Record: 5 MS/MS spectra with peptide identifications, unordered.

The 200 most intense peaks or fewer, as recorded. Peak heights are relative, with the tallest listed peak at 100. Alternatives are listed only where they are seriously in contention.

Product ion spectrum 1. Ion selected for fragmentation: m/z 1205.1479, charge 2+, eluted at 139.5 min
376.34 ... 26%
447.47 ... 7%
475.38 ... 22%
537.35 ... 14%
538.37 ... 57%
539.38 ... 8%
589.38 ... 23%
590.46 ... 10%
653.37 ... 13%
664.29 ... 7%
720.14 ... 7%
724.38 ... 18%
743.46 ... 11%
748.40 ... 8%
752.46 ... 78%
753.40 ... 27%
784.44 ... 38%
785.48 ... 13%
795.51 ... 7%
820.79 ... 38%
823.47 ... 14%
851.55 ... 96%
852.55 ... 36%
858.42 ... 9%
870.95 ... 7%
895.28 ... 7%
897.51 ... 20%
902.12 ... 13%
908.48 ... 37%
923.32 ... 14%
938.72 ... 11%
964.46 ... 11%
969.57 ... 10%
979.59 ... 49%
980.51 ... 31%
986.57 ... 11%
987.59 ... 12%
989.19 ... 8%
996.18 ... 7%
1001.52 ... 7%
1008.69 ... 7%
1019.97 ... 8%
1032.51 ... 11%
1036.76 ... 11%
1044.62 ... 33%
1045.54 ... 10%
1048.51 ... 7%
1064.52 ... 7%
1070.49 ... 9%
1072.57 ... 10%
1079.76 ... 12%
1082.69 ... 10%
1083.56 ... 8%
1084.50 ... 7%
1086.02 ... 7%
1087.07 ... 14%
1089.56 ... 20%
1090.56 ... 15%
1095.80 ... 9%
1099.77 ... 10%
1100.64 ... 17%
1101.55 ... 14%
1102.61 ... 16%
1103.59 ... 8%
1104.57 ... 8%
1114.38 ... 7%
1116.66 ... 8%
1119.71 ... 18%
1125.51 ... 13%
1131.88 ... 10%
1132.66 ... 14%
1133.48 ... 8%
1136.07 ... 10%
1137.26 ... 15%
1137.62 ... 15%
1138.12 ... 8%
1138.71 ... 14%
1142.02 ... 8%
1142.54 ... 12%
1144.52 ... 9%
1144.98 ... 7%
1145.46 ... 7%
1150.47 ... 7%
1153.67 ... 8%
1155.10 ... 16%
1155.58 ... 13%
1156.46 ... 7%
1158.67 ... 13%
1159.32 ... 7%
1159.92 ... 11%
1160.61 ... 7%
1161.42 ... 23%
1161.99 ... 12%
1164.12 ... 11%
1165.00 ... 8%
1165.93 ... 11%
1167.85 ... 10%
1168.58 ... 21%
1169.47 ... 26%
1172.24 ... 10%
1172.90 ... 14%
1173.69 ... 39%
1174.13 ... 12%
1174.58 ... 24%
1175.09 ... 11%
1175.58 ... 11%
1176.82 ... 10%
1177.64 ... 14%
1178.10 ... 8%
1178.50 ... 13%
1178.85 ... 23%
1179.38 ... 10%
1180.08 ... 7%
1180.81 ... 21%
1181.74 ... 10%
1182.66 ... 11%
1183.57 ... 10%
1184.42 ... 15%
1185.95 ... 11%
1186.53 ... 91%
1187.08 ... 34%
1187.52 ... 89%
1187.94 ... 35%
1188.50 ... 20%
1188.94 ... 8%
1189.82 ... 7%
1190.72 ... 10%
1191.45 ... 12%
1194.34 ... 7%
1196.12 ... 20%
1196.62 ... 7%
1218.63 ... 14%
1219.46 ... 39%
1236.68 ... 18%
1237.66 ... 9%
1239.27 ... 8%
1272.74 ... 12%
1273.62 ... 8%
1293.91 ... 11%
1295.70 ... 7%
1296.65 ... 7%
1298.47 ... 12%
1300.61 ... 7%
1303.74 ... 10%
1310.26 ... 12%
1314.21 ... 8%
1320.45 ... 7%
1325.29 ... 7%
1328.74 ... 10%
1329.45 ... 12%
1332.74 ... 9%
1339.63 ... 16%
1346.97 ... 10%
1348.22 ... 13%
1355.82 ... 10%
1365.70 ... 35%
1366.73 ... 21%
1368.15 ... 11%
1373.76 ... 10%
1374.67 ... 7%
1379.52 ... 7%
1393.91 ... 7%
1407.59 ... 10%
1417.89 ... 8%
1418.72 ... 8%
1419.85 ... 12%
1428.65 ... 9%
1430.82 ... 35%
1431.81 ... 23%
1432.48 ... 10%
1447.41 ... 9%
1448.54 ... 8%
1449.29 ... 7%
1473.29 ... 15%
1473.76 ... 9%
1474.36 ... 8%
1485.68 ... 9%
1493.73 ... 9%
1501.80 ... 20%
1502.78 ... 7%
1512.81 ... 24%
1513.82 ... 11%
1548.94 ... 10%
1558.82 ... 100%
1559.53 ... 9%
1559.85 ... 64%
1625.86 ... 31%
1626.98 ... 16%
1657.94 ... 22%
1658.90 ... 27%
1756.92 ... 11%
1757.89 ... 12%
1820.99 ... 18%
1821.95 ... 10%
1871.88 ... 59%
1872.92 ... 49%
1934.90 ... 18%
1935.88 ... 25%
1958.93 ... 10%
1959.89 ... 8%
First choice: [iTRAQ8plex]-AVNYVGAGTVEFIMDSK[iTRAQ8plex], very high
Monoisotopic mass: 2408.2871 Da; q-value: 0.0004; Protein's organism: Homo sapiens; Measured neutral mass: 2408.281 Da
Matched peaks:
538.37 → y2
653.37 → y3
784.44 → y4
897.51 → y5
1044.62 → y6
1173.69 → y7
1272.74 → y8
1373.76 → y9
1430.82 → y10
1501.80 → y11
1558.82 → y12
1657.94 → y13
1820.99 → y14
1934.90 → y15
376.34 → b1
475.38 → b2
589.38 → b3
752.46 → b4
851.55 → b5
908.48 → b6
979.59 → b7
1137.62 → b9
1236.68 → b10
1365.70 → b11
1512.81 → b12
1625.86 → b13
1756.92 → b14
1871.88 → b15
1958.93 → b16
1155.58 → y7-H2O
447.47 → a2
1196.12 → prec-H2O 2+
539.38 → y2 M+1
590.46 → b3 M+1
753.40 → b4 M+1
785.48 → y4 M+1
852.55 → b5 M+1
980.51 → b7 M+1
1045.54 → y6 M+1
1156.46 → y7-H2O M+1
1237.66 → b10 M+1
1273.62 → y8 M+1
1366.73 → b11 M+1
1374.67 → y9 M+1
1431.81 → y10 M+1
1502.78 → y11 M+1
1513.82 → b12 M+1
1626.98 → b13 M+1
1658.90 → y13 M+1
1757.89 → b14 M+1
1821.95 → y14 M+1
1872.92 → b15 M+1
1935.88 → y15 M+1
1959.89 → b16 M+1

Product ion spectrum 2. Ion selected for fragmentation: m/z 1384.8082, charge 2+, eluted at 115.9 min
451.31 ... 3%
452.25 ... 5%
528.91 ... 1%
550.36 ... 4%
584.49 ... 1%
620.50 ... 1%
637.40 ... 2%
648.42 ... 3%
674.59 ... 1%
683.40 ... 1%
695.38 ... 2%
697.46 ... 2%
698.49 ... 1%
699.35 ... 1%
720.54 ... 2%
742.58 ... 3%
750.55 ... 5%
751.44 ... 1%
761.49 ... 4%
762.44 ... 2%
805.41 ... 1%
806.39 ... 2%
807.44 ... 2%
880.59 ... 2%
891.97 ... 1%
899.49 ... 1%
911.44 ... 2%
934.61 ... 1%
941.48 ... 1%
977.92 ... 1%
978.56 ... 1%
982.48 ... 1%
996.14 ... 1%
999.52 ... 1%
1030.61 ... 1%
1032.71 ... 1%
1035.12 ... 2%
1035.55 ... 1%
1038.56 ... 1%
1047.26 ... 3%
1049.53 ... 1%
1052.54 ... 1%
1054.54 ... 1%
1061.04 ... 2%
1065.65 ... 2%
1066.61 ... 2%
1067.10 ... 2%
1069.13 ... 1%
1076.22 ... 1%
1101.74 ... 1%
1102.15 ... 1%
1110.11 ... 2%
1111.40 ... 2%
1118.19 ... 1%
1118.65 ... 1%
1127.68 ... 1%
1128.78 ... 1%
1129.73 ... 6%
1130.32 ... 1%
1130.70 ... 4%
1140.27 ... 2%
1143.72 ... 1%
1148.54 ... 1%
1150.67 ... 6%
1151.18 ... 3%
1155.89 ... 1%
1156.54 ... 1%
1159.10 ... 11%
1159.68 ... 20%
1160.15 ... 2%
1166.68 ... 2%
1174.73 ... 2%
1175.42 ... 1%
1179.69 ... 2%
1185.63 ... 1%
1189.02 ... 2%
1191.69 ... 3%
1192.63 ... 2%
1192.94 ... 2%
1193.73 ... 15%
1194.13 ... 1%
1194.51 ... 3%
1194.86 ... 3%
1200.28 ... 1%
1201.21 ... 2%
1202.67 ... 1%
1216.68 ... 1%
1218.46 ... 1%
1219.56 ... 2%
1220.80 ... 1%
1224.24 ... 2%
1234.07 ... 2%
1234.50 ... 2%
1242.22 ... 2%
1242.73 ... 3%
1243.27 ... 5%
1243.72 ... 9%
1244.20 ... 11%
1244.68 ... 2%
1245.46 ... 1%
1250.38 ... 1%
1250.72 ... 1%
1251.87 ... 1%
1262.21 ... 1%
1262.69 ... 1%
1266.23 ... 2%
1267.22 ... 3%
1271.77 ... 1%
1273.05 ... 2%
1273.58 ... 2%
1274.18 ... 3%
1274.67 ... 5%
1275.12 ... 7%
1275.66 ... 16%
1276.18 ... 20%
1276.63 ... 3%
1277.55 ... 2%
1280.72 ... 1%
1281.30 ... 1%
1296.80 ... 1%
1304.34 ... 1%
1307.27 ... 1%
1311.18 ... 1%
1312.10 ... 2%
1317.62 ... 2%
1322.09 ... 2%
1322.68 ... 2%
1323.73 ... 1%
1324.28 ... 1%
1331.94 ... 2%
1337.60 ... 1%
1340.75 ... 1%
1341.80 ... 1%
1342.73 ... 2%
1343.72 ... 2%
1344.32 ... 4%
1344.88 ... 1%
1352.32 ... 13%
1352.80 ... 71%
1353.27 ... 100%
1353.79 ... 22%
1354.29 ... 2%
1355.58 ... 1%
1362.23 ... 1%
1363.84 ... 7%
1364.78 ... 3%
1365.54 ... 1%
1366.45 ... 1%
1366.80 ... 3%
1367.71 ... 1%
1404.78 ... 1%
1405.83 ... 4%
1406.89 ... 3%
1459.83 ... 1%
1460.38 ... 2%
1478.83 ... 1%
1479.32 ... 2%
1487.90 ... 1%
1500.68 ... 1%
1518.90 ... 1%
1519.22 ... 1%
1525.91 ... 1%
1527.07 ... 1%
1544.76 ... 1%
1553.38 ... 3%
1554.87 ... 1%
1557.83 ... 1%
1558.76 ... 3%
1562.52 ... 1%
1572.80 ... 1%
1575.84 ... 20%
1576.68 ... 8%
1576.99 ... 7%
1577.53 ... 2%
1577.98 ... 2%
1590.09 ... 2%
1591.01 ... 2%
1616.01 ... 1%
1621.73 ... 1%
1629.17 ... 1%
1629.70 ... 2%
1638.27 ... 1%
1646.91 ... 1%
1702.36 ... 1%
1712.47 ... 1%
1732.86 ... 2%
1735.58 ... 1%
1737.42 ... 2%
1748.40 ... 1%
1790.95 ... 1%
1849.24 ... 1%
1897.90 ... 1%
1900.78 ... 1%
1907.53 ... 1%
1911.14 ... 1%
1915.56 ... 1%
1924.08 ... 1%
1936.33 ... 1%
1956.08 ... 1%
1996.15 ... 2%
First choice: [iTRAQ8plex]-M[Oxidation]PVIK[iTRAQ8plex]PDIANWELSVK[iTRAQ8plex], very high
Monoisotopic mass: 2767.6074 Da; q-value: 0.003; Protein's organism: Homo sapiens; Measured neutral mass: 2767.602 Da
Matched peaks:
451.31 → y1
550.36 → y2
750.55 → y4
1065.65 → y6
1363.84 → y9
1575.84 → y11
1061.04 → y13 2+
1159.10 → y15 2+
452.25 → b1
648.42 → b3
761.49 → b4
1193.73 → b5
1405.83 → b7
1558.76 → y11-NH3
751.44 → y4 M+1
762.44 → b4 M+1
1364.78 → y9 M+1
1406.89 → b7 M+1
1576.68 → y11 M+1

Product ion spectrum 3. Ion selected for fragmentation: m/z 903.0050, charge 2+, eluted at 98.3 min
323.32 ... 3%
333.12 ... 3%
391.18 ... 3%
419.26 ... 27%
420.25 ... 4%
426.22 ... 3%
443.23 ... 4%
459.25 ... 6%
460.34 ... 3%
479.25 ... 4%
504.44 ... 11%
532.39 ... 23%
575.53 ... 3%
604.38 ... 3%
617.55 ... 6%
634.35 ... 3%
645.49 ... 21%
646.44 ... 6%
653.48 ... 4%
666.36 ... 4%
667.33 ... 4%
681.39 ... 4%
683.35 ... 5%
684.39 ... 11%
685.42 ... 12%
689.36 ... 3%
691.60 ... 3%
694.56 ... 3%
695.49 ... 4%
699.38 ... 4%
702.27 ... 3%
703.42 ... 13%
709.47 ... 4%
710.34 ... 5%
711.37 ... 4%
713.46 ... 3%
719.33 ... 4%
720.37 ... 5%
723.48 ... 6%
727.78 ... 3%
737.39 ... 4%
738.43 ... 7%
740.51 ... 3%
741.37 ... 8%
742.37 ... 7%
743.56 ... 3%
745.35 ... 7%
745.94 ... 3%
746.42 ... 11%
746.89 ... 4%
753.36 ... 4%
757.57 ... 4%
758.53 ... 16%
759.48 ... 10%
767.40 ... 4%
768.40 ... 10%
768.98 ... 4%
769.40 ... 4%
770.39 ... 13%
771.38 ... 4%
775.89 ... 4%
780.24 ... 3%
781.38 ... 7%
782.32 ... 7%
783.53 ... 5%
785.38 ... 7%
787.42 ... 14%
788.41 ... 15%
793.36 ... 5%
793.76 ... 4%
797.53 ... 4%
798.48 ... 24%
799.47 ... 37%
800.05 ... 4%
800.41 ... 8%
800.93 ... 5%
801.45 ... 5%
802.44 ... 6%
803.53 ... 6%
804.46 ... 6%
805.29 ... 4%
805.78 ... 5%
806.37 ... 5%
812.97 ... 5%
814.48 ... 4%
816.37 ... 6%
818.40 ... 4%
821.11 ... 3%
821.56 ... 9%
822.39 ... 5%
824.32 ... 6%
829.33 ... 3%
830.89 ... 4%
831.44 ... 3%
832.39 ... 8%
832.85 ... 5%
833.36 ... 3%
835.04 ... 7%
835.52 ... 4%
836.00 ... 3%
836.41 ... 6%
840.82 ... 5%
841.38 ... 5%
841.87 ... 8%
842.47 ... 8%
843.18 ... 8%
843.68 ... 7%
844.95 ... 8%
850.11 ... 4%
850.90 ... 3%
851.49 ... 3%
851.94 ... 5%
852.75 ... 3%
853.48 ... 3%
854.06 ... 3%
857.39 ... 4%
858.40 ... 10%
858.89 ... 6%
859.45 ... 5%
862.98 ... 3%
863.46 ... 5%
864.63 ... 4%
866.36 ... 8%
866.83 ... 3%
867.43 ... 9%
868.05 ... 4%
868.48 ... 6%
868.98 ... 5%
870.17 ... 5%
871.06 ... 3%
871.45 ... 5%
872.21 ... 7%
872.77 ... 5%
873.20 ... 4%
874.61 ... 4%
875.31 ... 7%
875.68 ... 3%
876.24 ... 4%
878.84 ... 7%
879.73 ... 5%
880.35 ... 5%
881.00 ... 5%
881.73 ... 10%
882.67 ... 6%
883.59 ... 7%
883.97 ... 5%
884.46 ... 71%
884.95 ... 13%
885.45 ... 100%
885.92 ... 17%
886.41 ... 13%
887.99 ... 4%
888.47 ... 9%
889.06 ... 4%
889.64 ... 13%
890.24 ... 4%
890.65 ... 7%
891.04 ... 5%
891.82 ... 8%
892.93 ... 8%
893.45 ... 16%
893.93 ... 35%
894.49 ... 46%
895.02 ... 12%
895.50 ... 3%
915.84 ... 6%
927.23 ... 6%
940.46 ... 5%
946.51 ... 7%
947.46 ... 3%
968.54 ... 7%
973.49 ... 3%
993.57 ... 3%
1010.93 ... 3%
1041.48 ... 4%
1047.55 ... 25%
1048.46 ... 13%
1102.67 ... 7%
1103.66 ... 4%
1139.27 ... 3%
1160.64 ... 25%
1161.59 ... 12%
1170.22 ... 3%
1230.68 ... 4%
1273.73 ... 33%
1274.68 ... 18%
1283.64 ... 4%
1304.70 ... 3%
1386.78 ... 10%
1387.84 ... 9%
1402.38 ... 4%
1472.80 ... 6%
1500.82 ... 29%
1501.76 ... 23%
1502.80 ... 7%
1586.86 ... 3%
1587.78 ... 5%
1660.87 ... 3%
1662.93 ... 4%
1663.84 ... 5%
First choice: [iTRAQ8plex]-NILLTNEQLESAR, very high
Monoisotopic mass: 1803.9997 Da; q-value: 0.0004; Protein's organism: Homo sapiens; Measured neutral mass: 1803.995 Da
Matched peaks:
703.42 → y6
946.51 → y8
1047.55 → y9
1160.64 → y10
1273.73 → y11
1386.78 → y12
419.26 → b1
532.39 → b2
645.49 → b3
758.53 → b4
1102.67 → b7
1230.68 → b8
1472.80 → b10
685.42 → y6-H2O
814.48 → y7-H2O
740.51 → b4-H2O
504.44 → a2
617.55 → a3
894.49 → prec-H2O 2+
420.25 → b1 M+1
646.44 → b3 M+1
759.48 → b4 M+1
947.46 → y8 M+1
1048.46 → y9 M+1
1103.66 → b7 M+1
1161.59 → y10 M+1
1274.68 → y11 M+1
1387.84 → y12 M+1

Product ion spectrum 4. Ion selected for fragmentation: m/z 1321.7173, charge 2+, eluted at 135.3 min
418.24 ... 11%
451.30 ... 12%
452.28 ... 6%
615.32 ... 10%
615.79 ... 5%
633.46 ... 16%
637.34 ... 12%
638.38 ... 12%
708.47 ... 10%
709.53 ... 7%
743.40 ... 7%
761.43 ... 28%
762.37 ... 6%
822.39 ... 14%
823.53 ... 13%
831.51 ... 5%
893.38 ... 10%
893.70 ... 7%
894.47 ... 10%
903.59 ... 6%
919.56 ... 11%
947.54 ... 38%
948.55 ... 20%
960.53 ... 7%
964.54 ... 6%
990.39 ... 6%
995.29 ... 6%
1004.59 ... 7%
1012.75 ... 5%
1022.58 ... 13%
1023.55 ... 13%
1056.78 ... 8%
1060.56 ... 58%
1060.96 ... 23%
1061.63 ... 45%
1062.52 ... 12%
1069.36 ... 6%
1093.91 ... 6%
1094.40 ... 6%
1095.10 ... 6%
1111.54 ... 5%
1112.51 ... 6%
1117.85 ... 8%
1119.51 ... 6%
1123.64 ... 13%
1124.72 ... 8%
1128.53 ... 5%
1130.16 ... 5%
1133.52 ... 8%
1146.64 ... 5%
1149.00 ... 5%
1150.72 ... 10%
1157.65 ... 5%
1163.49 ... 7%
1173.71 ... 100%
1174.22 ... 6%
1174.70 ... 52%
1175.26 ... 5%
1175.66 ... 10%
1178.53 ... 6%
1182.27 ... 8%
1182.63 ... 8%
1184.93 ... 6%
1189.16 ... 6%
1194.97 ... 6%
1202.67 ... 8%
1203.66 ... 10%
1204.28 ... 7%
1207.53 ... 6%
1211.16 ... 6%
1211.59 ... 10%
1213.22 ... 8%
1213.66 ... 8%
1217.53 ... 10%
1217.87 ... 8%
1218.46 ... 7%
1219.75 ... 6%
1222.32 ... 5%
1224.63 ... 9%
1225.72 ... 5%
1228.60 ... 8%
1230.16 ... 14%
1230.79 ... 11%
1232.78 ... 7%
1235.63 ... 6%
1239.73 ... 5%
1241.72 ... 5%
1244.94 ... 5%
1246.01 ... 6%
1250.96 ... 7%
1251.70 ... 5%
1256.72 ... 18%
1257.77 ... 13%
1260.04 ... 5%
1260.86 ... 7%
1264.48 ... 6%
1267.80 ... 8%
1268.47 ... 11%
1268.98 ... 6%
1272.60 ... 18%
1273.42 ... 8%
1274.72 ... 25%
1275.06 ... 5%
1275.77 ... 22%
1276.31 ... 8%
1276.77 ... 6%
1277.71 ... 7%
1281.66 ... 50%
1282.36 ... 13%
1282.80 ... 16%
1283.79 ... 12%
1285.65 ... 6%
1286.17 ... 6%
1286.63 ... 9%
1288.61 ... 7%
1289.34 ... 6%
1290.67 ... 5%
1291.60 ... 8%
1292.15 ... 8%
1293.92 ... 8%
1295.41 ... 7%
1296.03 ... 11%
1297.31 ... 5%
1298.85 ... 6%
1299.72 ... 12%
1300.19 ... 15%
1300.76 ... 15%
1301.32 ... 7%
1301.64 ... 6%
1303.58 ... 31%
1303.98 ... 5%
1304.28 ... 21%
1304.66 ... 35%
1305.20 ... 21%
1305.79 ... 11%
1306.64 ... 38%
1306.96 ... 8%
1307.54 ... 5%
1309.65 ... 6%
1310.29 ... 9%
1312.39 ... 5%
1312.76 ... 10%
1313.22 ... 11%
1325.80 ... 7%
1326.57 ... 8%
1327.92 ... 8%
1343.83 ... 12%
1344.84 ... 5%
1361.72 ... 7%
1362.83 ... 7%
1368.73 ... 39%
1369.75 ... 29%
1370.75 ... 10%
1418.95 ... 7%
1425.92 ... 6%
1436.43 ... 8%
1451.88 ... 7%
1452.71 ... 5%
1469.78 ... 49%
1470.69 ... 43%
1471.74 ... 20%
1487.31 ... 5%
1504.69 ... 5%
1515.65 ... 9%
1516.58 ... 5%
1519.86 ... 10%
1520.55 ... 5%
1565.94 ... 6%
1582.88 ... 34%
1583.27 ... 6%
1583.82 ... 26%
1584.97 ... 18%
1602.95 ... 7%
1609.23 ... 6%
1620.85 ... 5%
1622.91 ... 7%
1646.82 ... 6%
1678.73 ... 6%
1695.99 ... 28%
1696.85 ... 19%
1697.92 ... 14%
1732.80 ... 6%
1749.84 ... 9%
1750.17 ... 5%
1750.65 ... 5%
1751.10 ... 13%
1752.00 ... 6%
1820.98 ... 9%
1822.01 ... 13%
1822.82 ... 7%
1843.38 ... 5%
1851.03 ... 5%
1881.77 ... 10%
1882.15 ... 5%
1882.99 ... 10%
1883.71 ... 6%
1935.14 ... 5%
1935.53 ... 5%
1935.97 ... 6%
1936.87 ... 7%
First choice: [iTRAQ8plex]-INTQWLLTSGTTEANAWK[iTRAQ8plex], very high
Monoisotopic mass: 2641.4325 Da; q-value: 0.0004; Protein's organism: Streptomyces avidinii; Measured neutral mass: 2641.420 Da
Matched peaks:
451.30 → y1
637.34 → y2
708.47 → y3
822.39 → y4
893.38 → y5
1022.58 → y6
1123.64 → y7
1224.63 → y8
1281.66 → y9
1368.73 → y10
1469.78 → y11
1582.88 → y12
1695.99 → y13
418.24 → b1
633.46 → b3
761.43 → b4
947.54 → b5
1060.56 → b6
1173.71 → b7
1274.72 → b8
1361.72 → b9
1418.95 → b10
1519.86 → b11
1620.85 → b12
1749.84 → b13
1820.98 → b14
1935.14 → b15
1004.59 → y6-H2O
615.32 → b3-H2O
743.40 → b4-H2O
1256.72 → b8-H2O
1343.83 → b9-H2O
1602.95 → b12-H2O
919.56 → a5
1312.76 → prec-H2O 2+
762.37 → b4 M+1
948.55 → b5 M+1
1124.72 → y7 M+1
1225.72 → y8 M+1
1362.83 → b9 M+1
1369.75 → y10 M+1
1470.69 → y11 M+1
1696.85 → y13 M+1

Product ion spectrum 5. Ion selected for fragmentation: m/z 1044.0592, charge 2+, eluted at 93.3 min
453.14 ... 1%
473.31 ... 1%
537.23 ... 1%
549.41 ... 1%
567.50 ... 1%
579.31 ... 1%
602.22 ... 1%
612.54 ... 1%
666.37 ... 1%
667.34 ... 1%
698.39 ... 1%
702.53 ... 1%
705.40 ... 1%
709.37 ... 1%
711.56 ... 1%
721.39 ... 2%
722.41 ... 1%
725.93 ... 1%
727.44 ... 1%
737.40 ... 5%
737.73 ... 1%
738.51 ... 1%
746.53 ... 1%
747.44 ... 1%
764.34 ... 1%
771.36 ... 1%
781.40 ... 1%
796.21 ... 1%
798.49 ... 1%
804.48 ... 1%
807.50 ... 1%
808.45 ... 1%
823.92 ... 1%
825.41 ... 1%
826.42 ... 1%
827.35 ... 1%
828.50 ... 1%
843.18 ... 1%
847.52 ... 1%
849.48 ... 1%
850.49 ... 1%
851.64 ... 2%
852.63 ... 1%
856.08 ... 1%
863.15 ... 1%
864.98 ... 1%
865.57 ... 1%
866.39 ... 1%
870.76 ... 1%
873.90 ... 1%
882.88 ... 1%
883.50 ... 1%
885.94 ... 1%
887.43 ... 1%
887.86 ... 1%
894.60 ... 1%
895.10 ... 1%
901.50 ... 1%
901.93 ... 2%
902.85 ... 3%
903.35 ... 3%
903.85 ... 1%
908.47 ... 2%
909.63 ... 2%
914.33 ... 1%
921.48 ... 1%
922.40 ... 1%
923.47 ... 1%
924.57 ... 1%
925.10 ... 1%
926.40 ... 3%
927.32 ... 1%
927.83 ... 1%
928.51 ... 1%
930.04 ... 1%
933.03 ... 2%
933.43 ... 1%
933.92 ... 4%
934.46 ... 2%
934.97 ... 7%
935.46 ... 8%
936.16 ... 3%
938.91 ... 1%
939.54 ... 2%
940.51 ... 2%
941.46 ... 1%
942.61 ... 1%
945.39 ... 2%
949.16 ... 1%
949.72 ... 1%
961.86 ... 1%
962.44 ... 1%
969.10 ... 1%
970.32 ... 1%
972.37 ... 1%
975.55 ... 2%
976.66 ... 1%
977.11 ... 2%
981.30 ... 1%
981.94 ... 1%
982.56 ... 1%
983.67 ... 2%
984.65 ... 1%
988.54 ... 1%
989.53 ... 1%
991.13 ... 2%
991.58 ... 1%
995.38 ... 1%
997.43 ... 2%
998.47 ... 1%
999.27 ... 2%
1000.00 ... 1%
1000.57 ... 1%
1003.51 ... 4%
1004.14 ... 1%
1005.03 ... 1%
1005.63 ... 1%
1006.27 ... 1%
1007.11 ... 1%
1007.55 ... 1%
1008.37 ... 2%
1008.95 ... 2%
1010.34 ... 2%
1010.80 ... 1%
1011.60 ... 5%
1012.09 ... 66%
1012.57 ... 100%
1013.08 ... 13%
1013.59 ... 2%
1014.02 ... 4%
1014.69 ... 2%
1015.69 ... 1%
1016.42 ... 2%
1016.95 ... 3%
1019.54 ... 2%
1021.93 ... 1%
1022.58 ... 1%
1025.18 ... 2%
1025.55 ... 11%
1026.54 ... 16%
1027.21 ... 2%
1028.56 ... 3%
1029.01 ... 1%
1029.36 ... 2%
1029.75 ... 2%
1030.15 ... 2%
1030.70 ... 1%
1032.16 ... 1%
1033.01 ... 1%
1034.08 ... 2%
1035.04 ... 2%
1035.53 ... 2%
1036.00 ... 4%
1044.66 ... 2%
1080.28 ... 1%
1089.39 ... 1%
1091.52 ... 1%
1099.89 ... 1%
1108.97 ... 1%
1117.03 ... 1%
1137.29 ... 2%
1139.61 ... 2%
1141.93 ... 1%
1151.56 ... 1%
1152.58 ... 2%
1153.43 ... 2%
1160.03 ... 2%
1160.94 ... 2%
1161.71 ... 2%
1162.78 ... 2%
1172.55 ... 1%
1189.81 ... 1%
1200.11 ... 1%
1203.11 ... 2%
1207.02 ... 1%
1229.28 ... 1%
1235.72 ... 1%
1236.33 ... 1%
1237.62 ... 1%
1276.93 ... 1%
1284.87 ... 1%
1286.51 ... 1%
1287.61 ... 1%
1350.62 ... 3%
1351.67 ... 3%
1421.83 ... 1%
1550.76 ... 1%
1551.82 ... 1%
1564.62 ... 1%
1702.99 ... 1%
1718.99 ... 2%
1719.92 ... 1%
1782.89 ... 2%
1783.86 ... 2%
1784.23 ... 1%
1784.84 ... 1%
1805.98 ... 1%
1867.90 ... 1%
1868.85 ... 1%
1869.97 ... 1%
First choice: [iTRAQ8plex]-K[iTRAQ8plex]NFYFLEM[Oxidation]NTR, high
Monoisotopic mass: 2086.1131 Da; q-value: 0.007; Protein's organism: Homo sapiens; Measured neutral mass: 2086.104 Da
Matched peaks:
926.40 → y7
1350.62 → y10
737.40 → b1
851.64 → b2
1783.86 → a9
1035.04 → prec-H2O 2+
852.63 → b2 M+1
927.32 → y7 M+1
1351.67 → y10 M+1

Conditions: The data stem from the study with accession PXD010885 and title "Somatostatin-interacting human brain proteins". Sample source (organism): Homo sapiens. Conditions of this sample: material: brain frontal lobe extract; clinical group: non-dementia postmortem; extract: streptavidin affinity capture eluate with biotinylated somatostatin peptide baits; mixed baits: SST28, SST14, SST14Δ7–10 control. Digestion: trypsin. Instrument: Orbitrap Fusion ETD; fragmentation: CID. The fragment scans are low resolution (about ±0.5 m/z).